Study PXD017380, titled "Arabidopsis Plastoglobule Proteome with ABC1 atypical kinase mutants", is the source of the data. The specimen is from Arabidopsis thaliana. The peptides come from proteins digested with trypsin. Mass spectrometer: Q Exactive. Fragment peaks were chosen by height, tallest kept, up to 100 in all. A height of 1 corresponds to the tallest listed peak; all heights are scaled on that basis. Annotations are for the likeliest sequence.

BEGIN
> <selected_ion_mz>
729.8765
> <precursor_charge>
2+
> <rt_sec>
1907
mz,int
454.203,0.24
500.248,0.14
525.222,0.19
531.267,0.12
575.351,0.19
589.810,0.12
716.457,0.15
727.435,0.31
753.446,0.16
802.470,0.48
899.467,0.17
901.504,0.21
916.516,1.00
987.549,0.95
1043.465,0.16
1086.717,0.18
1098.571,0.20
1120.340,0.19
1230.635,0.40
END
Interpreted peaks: 727.435 -> y7-H2O; 802.470 -> y8; 916.516 -> y9; 987.549 -> y10; 1098.571 -> y11-NH3; 1230.635 -> y12
Sequence: EVDQANGGIESVIK (fairly confident)
Formula: C61H103N17O24 | Precursor error: +1.5 ppm | Bonds covered: 4 of 13 | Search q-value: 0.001 | Stretches of unproven order: E1-V2, D3-Q4, G7-K14